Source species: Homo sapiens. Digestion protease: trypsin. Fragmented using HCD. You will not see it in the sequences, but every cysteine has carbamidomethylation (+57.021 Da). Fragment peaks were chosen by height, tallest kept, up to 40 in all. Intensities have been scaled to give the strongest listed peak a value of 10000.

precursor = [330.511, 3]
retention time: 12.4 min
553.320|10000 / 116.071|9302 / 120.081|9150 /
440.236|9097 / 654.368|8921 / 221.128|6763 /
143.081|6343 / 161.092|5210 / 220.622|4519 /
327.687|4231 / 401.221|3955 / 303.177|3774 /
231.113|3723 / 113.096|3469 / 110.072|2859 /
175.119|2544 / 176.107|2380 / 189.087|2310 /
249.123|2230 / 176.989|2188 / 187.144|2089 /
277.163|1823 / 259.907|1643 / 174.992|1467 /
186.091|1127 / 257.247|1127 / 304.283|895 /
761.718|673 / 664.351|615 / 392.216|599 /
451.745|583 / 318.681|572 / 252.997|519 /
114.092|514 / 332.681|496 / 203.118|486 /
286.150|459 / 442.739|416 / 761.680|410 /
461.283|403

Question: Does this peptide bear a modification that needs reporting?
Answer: None to report.

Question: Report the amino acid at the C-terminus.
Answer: It is arginine (R).

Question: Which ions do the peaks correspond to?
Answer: 553.32 -> y4, 120.08 -> immonium F, 440.24 -> y3, 654.37 -> y5, 221.13 -> int. TF-CO, 161.09 -> a2, 220.62 -> y3 2+, 327.69 -> y5 2+, 401.22 -> y6 2+, 303.18 -> y2, 231.11 -> int. TF-H2O, 110.07 -> immonium H, 175.12 -> y1, 189.09 -> b2, 249.12 -> int. TF, 277.16 -> y4 2+, 392.22 -> y6-H2O 2+, 451.75 -> y7 2+, 318.68 -> y5-H2O 2+, 286.15 -> y2-NH3, 442.74 -> y7-H2O 2+

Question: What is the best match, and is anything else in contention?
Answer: STFTLHQR
Estimated probability: 99%
Next best: nothing close